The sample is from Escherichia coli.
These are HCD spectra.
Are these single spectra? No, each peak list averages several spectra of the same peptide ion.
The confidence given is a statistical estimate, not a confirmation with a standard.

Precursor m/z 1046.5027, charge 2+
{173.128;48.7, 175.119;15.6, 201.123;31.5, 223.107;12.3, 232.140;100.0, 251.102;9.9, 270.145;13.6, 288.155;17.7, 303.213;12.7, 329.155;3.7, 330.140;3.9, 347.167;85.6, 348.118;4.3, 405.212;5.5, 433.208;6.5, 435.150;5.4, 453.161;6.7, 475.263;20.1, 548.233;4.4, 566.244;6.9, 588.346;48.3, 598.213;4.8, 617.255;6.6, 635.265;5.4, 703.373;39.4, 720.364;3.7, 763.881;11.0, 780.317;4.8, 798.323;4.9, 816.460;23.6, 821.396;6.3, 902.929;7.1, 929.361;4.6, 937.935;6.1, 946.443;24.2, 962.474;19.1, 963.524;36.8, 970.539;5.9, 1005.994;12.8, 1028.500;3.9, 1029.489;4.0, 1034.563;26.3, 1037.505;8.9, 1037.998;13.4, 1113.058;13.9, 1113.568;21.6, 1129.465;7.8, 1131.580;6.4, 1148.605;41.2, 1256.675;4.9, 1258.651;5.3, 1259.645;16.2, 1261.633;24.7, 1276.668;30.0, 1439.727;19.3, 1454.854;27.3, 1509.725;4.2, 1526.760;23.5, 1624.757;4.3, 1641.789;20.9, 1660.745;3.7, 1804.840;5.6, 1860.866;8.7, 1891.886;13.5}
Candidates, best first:
- TVSYDSYQNAFIDLKN[Deamidated]GR 0.99
Mods: deamidation on N16 | Elemental formula: C92H138N24O32 | Calculated mass: 2090.9909 Da | Species: Escherichia coli | Stretches of unproven order: T1-V2
Identified fragments:
mz,ion
173.13,a2
175.12,y1
201.12,b2
223.11,internal-SY-CO
232.14,y2
251.10,internal-SY
270.15,b3-H2O
288.16,b3
329.16,y3-H2O
330.14,y3-NH3
347.17,y3
433.21,b4-H2O
453.16,internal-SYDS
475.26,y4
548.23,b5-H2O
566.24,b5
588.35,y5
635.27,b6-H2O
703.37,y6
720.36,y12^2
763.88,y13^2
798.32,b7-H2O
816.46,y7
821.40,y14^2
902.93,y15^2
937.94,y16-NH3^2
946.44,y16^2
963.52,y8
1034.56,y9
1037.51,p-H2O^2
1038.00,p-NH3^2
1131.58,y10-NH3
1148.61,y10
1258.65,y11-H2O
1259.65,y11-NH3
1276.67,y11
1439.73,y12
1509.73,y13-NH3
1526.76,y13
1624.76,y14-NH3
1641.79,y14
1804.84,y15
1860.87,b16
1891.89,y16